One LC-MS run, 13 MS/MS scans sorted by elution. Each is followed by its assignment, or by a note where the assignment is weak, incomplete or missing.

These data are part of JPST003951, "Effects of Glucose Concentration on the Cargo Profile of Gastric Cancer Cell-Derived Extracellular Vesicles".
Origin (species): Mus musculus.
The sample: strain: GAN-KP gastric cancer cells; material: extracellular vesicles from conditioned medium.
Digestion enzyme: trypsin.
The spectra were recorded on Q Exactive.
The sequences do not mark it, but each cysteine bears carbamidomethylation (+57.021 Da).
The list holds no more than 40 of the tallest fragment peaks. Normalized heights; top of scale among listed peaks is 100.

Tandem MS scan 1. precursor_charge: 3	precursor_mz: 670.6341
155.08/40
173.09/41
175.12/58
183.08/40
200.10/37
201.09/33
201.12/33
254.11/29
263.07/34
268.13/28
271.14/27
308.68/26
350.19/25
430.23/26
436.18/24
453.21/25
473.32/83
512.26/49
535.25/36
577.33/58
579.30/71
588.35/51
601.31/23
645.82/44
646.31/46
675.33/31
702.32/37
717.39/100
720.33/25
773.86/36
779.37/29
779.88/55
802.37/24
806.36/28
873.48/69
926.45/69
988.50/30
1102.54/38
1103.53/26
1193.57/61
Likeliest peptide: EAAQM(ox)DM(ox)VNDGVEDLRGK
Posterior probability: 0.90
Modified residues: oxidation on M5 and oxidation on M7
Peak labels: 473.32 (y4), 588.35 (y5), 717.39 (y6), 873.48 (y8), 988.50 (y9), 1102.54 (y10), 601.31 (y11++), 201.09 (b2), 350.19 (y6-H2O++), 183.08 (b2-H2O), 254.11 (b3-H2O), 173.09 (a2), 271.14 (internal-AAQ)

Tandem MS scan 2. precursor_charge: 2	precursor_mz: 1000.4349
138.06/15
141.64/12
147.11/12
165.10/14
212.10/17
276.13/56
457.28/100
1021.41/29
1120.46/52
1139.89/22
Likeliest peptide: FQM(ox)TQEVVCDECPNVK
Posterior probability: 0.90
Modified residues: oxidation on M3
Peak labels: 147.11 (y1), 457.28 (y4), 1021.41 (y8), 276.13 (b2), 212.10 (internal-PN)

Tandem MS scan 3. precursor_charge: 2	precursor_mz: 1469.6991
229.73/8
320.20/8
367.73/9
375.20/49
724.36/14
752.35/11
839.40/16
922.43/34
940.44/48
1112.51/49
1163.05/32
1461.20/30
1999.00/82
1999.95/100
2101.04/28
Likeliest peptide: LSLEGDHSTPPSAYGSVKPYTNFDAER
Posterior probability: 0.60
Peak labels: 375.20 (y3), 1112.51 (y9), 752.35 (b7), 839.40 (b8), 940.44 (b9), 922.43 (b9-H2O), 724.36 (a7), 1461.20 (prec-NH3++)

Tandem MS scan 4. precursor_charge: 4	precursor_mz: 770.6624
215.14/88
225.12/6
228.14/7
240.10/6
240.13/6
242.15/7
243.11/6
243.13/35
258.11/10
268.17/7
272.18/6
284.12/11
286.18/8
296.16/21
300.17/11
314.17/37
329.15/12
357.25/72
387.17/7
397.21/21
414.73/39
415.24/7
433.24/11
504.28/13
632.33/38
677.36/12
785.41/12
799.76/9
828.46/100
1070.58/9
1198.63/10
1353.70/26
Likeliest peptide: ELAEQLGLSTGEKEKLPGELEPVQAAQSK
Posterior probability: 0.90
Modified residues: none
Peak labels: 433.24 (y4), 504.28 (y5), 632.33 (y6), 828.46 (y8), 414.73 (y8++), 1070.58 (y10), 1353.70 (y13), 677.36 (y13++), 1198.63 (y23++), 243.13 (b2), 314.17 (b3), 225.12 (b2-H2O), 296.16 (b3-H2O), 215.14 (a2), 286.18 (a3), 228.14 (internal-VQ), 240.10 (internal-EQ-H2O), 242.15 (internal-QL), 258.11 (internal-EQ), 268.17 (internal-LPG), 284.12 (internal-PGE), 329.15 (internal-AEQ), 397.21 (internal-LPGE)

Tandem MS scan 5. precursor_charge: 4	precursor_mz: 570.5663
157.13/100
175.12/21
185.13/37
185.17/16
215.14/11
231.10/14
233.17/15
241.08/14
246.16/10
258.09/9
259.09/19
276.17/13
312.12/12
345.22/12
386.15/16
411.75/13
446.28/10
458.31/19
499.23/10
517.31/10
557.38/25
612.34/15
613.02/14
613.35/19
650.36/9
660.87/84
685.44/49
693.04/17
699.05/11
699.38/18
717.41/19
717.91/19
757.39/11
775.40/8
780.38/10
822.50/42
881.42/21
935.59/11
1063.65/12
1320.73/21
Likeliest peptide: ALEEAGFKLPCQLHQVIVAR
Posterior probability: 0.99
Modified residues: only the fixed ones
Peak labels: 175.12 (y1), 246.16 (y2), 345.22 (y3), 458.31 (y4), 557.38 (y5), 685.44 (y6), 822.50 (y7), 411.75 (y7++), 935.59 (y8), 1063.65 (y9), 612.34 (y10++), 1320.73 (y11), 660.87 (y11++), 717.41 (y12++), 613.02 (y16+++), 699.05 (y18+++), 185.13 (b2), 157.13 (a2), 231.10 (internal-EE-CO), 241.08 (internal-EE-H2O), 258.09 (internal-PC), 259.09 (internal-EE), 276.17 (internal-FK), 386.15 (internal-PCQ), 446.28 (internal-GFKL), 499.23 (internal-LPCQ), 613.35 (y16+++ iso1), 699.38 (y18+++ iso1), 717.91 (y12++ iso1)

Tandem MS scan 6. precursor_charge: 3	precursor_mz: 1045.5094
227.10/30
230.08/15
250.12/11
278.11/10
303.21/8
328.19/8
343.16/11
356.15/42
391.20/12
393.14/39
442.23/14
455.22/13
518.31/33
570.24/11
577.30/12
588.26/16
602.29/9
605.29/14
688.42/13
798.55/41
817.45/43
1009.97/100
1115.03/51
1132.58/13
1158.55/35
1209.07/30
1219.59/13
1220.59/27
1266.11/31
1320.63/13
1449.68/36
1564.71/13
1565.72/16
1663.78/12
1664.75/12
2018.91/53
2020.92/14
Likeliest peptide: VLDNYLTSPLPEEVDETSAEDEGISQRK
Posterior probability: 0.99
Modified residues: none
Peak labels: 303.21 (y2), 518.31 (y4), 688.42 (y6), 817.45 (y7), 1132.58 (y10), 1219.59 (y11), 1320.63 (y12), 1449.68 (y13), 1564.71 (y14), 1663.78 (y15), 2018.91 (y18), 1009.97 (y18++), 1115.03 (y20++), 1158.55 (y21++), 1209.07 (y22++), 328.19 (b3), 442.23 (b4), 605.29 (b5), 588.26 (b5-NH3), 577.30 (a5), 227.10 (internal-PE), 230.08 (internal-DN), 250.12 (internal-NY-CO), 278.11 (internal-NY), 343.16 (internal-LDN), 356.15 (internal-PEE), 391.20 (internal-NYL), 393.14 (internal-DNY), 455.22 (internal-PEEV), 570.24 (internal-PEEVD), 1565.72 (y14 iso1)

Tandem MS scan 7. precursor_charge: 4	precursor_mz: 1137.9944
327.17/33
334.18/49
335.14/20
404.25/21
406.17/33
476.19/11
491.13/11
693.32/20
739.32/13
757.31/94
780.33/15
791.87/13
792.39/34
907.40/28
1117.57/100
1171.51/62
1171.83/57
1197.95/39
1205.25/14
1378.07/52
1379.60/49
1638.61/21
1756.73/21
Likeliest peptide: GYIWNYGAIPQTWEDPGHSDKHTGCCGDNDPIDVCEIGSK
Posterior probability: 0.60
Peak labels: 404.25 (y4), 693.32 (y6), 792.39 (y7), 1117.57 (y10), 1378.07 (y25++), 334.18 (b3), 780.33 (b6-NH3), 907.40 (b8-H2O), 1756.73 (b31-NH3++), 327.17 (internal-PQT), 335.14 (internal-NYG), 406.17 (internal-NYGA), 757.31 (internal-PQTWED)

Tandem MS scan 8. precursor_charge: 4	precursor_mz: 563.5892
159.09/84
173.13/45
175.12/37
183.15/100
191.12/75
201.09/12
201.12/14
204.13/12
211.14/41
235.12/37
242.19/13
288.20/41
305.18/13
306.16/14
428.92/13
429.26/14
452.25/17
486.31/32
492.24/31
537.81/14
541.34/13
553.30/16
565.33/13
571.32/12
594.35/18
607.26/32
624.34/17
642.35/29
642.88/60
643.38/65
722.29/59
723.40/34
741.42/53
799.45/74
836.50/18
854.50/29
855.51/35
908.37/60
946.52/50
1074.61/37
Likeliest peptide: EALKEAVILPIKFPHLFTGK
Posterior probability: 0.99
Modified residues: none
Peak labels: 204.13 (y2), 305.18 (y3), 452.25 (y4), 565.33 (y5), 799.45 (y7), 946.52 (y8), 1074.61 (y9), 537.81 (y9++), 594.35 (y10++), 642.88 (y11++), 428.92 (y11+++), 201.09 (b2), 571.32 (b5), 642.35 (b6), 741.42 (b7), 854.50 (b8), 553.30 (b5-H2O), 624.34 (b6-H2O), 723.40 (b7-H2O), 836.50 (b8-H2O), 486.31 (internal-PIKF), 429.26 (y11+++ iso1), 643.38 (y11++ iso1)

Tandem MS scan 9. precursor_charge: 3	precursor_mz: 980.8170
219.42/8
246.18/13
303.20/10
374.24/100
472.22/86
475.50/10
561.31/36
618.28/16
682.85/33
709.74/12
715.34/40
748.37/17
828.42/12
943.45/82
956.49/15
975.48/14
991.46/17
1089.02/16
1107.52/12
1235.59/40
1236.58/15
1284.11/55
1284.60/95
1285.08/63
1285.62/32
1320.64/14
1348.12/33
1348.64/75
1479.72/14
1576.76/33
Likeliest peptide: RAEDGSVIDYELIDQDARELYDAGVK
Posterior probability: 0.90
Modified residues: none
Peak labels: 246.18 (y2), 303.20 (y3), 374.24 (y4), 561.31 (y10++), 682.85 (y12++), 1479.72 (y13), 472.22 (b4), 715.34 (b7), 828.42 (b8), 943.45 (b9), 618.28 (b11++), 1348.64 (b12), 1576.76 (b14), 1284.11 (b22++), 1348.12 (b24++), 1320.64 (a12), 1284.60 (b22++ iso1)

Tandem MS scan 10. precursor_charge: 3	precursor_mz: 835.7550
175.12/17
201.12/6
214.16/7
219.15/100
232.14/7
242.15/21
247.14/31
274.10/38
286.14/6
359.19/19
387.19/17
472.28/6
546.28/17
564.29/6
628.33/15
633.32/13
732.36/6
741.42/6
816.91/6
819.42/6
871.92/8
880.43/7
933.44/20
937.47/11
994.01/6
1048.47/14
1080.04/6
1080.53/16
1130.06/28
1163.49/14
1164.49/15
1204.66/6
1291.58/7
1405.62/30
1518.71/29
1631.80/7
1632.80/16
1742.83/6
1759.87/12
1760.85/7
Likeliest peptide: FVTGDIIQIINKDDSNWWQGR
Posterior probability: 0.99
Modified residues: none
Peak labels: 175.12 (y1), 232.14 (y2), 546.28 (y4), 732.36 (y5), 933.44 (y7), 1048.47 (y8), 1163.49 (y9), 1291.58 (y10), 1405.62 (y11), 1518.71 (y12), 1631.80 (y13), 1759.87 (y14), 880.43 (y14++), 1130.06 (y19++), 247.14 (b2), 633.32 (b6), 1742.83 (y14-NH3), 871.92 (y14-NH3++), 219.15 (a2), 201.12 (internal-VT), 214.16 (internal-IQ-CO), 242.15 (internal-IQ), 274.10 (internal-TGD), 286.14 (internal-GDI), 387.19 (internal-TGDI), 1164.49 (y9 iso1)

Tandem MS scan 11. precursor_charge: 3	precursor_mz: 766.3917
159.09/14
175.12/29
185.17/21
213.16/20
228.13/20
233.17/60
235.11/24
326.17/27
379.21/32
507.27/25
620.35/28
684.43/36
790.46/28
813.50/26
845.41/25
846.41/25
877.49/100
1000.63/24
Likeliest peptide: VLVDM(ox)DGVLADFESGLLQGFR
Posterior probability: 0.90
Modified residues: oxidation on M5
Peak labels: 175.12 (y1), 379.21 (y3), 507.27 (y4), 620.35 (y5), 790.46 (y7), 877.49 (y8), 213.16 (b2), 845.41 (b8), 185.17 (a2), 846.41 (b8 iso1)

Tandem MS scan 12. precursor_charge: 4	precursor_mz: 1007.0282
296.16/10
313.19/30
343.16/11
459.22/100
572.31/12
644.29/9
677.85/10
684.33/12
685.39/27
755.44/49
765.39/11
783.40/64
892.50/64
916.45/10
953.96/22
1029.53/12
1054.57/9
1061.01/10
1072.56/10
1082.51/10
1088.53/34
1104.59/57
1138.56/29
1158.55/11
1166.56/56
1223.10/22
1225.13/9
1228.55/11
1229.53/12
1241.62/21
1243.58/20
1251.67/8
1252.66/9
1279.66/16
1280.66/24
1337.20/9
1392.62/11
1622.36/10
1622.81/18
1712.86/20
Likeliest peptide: QALQGDAVPVFDLLILGVGPDGHTCSLFPDHPLLQER
Posterior probability: 0.90
Modified residues: only the fixed ones
Peak labels: 755.44 (y6), 892.50 (y7), 1104.59 (y9), 1251.67 (y10), 1712.86 (y14), 953.96 (y16++), 1088.53 (y19++), 1166.56 (y21++), 1223.10 (y22++), 1279.66 (y23++), 313.19 (b3), 684.33 (b7), 783.40 (b8), 1241.62 (b12), 916.45 (y15-H2O++), 296.16 (b3-NH3), 765.39 (b8-H2O), 343.16 (internal-GDAV), 459.22 (internal-PVFD), 572.31 (internal-PVFDL), 685.39 (internal-PVFDLL)

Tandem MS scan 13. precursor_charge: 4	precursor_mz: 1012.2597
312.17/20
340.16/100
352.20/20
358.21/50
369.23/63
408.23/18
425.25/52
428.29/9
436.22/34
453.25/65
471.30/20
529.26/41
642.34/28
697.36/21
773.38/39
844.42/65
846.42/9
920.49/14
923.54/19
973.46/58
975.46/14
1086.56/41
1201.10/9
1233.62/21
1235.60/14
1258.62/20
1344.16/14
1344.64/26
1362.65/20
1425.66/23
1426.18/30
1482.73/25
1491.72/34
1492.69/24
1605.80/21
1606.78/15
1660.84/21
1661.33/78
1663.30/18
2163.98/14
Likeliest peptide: LCPGGQLPFLLYGTEVHTDTNKIEEFLEAMLCPPR
Posterior probability: 0.90
Modified residues: only the fixed ones
Peak labels: 369.23 (y3), 529.26 (y4), 642.34 (y5), 773.38 (y6), 844.42 (y7), 973.46 (y8), 1086.56 (y9), 1233.62 (y10), 1362.65 (y11), 1491.72 (y12), 1344.16 (y23++), 1425.66 (y24++), 1660.84 (y28++), 352.20 (y3-NH3), 1344.64 (y11-H2O), 340.16 (internal-PGGQ), 358.21 (internal-LPF), 453.25 (internal-PGGQL), 471.30 (internal-LPFL)